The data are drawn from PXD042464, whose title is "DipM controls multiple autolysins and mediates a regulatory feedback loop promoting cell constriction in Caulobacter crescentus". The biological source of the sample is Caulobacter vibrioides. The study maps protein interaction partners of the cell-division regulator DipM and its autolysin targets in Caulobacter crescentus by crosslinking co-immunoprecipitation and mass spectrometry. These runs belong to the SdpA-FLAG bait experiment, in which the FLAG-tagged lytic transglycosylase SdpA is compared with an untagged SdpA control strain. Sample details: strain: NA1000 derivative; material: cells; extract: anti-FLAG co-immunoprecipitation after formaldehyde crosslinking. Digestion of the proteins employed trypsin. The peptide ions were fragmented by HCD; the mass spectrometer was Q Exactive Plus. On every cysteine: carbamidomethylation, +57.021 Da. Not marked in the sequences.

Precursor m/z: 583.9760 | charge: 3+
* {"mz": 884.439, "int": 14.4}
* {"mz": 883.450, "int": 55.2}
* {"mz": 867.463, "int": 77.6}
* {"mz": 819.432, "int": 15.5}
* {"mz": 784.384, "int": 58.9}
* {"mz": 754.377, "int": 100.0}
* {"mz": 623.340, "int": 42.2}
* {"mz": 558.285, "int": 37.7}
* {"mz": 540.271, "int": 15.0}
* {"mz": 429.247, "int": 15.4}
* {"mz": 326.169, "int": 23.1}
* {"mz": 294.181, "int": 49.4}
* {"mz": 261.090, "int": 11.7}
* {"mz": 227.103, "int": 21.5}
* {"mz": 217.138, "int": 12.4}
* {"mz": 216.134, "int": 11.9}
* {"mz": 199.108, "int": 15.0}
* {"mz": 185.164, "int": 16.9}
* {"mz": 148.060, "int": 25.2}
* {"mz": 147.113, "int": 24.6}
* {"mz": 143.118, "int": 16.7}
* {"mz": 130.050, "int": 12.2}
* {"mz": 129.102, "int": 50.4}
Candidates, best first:
1) SKNVEPEVLMESLFK 99%
Modifications: none | Molecular formula: C78H128N18O25S | Theoretical neutral mass: 1748.9019 Da | Precursor error: +2.5 ppm | Share of listed intensity explained: 82% | Neutral mass: 1748.906 Da | Residues whose order the peaks leave open: S1-K2, N3-V4, P6-E7, E11-L13
Peak annotations: 129.102 is y1-H2O, 147.113 is y1, 199.108 is b2-NH3, 216.134 is b2, 227.103 is internal EP, 261.090 is internal ME, 294.181 is y2, 326.169 is internal VEP, 429.247 is b4, 558.285 is b5, 623.340 is y5, 754.377 is y6, 784.384 is b7, 867.463 is y7, 883.450 is b8